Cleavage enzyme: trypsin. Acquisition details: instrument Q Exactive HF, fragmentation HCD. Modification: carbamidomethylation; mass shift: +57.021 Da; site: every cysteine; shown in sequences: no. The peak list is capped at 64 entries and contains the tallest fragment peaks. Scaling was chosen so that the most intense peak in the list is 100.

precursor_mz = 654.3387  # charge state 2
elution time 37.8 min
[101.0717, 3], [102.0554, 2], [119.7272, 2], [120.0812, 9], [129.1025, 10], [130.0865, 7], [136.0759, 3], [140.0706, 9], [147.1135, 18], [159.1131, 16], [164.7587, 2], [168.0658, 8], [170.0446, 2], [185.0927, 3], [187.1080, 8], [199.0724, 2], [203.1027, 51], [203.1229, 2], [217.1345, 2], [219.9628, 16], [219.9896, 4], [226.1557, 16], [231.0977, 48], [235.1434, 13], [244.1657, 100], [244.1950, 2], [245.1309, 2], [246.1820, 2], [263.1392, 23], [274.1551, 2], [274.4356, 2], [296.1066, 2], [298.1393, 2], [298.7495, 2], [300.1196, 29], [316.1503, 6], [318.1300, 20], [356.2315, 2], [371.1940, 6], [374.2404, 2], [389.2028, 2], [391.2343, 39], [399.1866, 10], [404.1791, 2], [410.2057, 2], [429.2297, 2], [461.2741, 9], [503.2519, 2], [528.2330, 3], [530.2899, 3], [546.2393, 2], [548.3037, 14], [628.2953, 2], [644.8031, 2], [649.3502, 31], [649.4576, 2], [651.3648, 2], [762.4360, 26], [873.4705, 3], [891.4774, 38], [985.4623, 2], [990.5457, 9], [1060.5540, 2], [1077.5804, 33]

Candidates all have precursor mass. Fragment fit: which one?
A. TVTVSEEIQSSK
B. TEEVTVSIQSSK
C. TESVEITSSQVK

C fits best. Matched b and y fragment ions: 1 for A, 4 for B and 13 for C.

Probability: 99%
Assigned peaks:
| m/z | ion |
|---|---|
| 203.1027 | a2 |
| 231.0977 | b2 |
| 891.4774 | y8 |
| 1077.5804 | y10 |
| 649.3502 | y6 |
| 300.1196 | b3-H2O |
| 762.4360 | y7 |
| 318.1300 | b3 |
| 147.1135 | y1 |
| 159.1131 | internal-SV-CO |
| 548.3037 | y5 |
| 129.1025 | y1-H2O |
| 399.1866 | b4-H2O |
| 461.2741 | y4 |
| 990.5457 | y9 |
| 187.1080 | internal-SV |
| 130.0865 | y1-NH3 |
| 316.1503 | internal-ESV |
| 873.4705 | y8-H2O |
| 528.2330 | b5-H2O |
| 101.0717 | Imm-Q |
| 530.2899 | y5-H2O |
| 298.1393 | internal-ESV-H2O |
| 389.2028 | internal-ITSS |
| 404.1791 | internal-TSSQ |
| 246.1820 | y2 |
| 356.2315 | y3-H2O |
| 1060.5540 | y10-NH3 |
| 546.2393 | b5 |
| 374.2404 | y3 |
| 102.0554 | Imm-E |